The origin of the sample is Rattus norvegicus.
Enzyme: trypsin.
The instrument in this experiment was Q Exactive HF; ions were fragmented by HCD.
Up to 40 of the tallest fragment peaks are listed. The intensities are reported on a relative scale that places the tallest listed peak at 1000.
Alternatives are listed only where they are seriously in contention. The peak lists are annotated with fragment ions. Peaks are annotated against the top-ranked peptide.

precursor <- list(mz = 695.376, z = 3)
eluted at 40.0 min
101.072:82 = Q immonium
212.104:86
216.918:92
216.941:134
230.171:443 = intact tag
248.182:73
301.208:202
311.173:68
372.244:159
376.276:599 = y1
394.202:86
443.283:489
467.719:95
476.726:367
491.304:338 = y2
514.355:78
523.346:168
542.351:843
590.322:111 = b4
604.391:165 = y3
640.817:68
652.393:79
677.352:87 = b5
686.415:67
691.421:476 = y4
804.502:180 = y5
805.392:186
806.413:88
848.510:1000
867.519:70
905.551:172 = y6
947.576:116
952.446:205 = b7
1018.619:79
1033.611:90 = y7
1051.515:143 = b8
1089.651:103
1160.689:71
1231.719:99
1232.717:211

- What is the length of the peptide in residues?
  15 residues in total.

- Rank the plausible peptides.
  [TMT6plex]-GMTASQM[Oxidation]VQTLSLDK[TMT6plex] (prob. 0.99)
Another precursor seems to contribute: [TMT6plex]-AAAVPVEFK[TMT6plex] (2+), giving 372.244 is b2; 443.283 is b3; 523.346 is y2; 542.351 is b4; 652.393 is y3; 848.510 is y5; 867.519 is b7; 947.576 is y6; 1018.619 is y7; 1089.651 is y8